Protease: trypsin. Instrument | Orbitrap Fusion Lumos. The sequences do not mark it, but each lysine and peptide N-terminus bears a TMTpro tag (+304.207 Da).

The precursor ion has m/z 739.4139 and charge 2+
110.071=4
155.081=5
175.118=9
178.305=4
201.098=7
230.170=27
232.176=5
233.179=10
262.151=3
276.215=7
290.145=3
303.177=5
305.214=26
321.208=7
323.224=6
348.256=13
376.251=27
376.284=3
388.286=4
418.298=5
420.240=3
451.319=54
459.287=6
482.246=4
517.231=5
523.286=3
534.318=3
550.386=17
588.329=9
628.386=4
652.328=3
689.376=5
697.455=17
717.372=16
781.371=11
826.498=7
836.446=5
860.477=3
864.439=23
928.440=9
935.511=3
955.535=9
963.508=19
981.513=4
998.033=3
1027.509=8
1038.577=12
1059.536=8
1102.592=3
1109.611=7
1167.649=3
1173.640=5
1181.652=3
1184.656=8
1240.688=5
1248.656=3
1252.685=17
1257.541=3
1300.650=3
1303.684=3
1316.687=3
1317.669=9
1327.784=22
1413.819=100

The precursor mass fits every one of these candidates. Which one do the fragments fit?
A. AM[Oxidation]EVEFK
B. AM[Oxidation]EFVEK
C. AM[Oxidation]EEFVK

Answer: C
A count of matched b and y ions gives 8 for A, 8 for B and 11 for C.

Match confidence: very strong, 99%
Fragment annotation: {"451.319": "y1", "376.251": "b1", "305.214": "tag ion", "864.439": "b5-CH4SO", "963.508": "b6-CH4SO", "550.386": "y2", "697.455": "y3", "717.372": "b4-CH4SO", "348.256": "a1", "1038.577": "y6-CH4SO", "781.371": "b4", "955.535": "y5", "588.329": "b3-CH4SO", "928.440": "b5", "1027.509": "b6", "826.498": "y4", "459.287": "b2-CH4SO", "523.286": "b2", "652.328": "b3"}